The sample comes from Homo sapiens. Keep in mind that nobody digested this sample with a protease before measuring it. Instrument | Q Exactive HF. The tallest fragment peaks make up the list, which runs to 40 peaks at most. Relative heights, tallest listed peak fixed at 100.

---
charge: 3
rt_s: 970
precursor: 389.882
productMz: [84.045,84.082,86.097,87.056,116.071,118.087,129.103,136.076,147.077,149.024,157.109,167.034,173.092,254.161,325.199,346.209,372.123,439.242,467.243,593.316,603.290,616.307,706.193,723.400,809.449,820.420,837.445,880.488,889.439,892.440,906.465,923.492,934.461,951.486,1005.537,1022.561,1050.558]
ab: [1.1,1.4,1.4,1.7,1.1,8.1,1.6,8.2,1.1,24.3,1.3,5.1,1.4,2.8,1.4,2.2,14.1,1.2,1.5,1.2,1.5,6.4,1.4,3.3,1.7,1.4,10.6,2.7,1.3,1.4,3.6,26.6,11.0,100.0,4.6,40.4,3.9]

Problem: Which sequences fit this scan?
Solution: {"RPANQRNNVV": "99%"}

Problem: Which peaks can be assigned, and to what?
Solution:
m/z 118.087: y1 +V
m/z 254.161: b2 +RP
m/z 325.199: b3 +A
m/z 439.242: b4 +N
m/z 723.400: b6 +QR
m/z 837.445: b7 +N
m/z 951.486: b8 +N
m/z 1050.558: b9 +V
m/z 820.420: b7-NH3
m/z 934.461: b8-NH3
m/z 467.243: b8-H2O++
m/z 809.449: a7
m/z 923.492: a8
m/z 1022.561: a9
m/z 84.045: Imm-Q-NH3
m/z 87.056: Imm-N